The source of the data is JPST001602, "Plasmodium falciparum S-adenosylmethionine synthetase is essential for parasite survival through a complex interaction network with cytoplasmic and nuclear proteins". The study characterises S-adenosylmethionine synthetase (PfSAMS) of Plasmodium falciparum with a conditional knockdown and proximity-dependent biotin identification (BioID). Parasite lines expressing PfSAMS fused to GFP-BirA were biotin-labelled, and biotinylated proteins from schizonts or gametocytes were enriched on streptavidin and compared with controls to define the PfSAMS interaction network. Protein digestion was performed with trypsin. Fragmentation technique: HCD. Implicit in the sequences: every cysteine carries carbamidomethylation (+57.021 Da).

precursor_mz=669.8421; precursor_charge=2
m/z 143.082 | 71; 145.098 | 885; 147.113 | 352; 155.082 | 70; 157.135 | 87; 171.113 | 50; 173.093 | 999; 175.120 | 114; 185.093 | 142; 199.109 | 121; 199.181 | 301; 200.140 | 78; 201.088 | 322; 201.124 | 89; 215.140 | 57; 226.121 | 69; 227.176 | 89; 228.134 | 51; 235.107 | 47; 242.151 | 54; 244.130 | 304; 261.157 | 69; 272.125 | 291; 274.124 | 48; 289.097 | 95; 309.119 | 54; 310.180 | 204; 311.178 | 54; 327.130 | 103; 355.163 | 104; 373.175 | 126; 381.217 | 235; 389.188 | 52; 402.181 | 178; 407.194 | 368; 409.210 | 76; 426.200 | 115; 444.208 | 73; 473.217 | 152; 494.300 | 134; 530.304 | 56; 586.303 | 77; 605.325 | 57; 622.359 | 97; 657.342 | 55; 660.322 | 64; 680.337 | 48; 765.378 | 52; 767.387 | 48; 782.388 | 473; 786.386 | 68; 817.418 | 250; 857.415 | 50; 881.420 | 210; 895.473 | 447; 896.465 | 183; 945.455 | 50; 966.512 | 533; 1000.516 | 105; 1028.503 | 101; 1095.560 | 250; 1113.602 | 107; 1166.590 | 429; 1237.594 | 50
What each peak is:
- internal-AA, 143.082
- a2, 145.098
- y1, 147.113
- b2-H2O, 155.082
- b2, 173.093
- internal-AE, 201.088
- b3-H2O, 226.121
- internal-AY, 235.107
- internal-QL, 242.151
- b3, 244.130
- internal-AAE, 272.125
- internal-LC, 274.124
- internal-CQ, 289.097
- y2, 310.180
- b4-H2O, 355.163
- b4, 373.175
- y3, 381.217
- internal-LCQ, 402.181
- b5-H2O, 426.200
- b5, 444.208
- internal-ALCQ, 473.217
- y4, 494.300
- y5-NH3, 605.325
- y5, 622.359
- y6, 782.388
- y7, 895.473
- y8, 966.512
- y9, 1095.560
- y10, 1166.590
Top candidate: TAAEALCQLAYK
ID confidence: 0.99
Also possible: n/a
Modifications: only the fixed ones
Molecular formula: C58H95N15O19S
Calculated mass: 1337.6649 Da
Share of listed intensity explained: 67%
Bonds covered: 10 of 11
Neutral mass: 1337.670 Da
Order taken from the database: T1-A2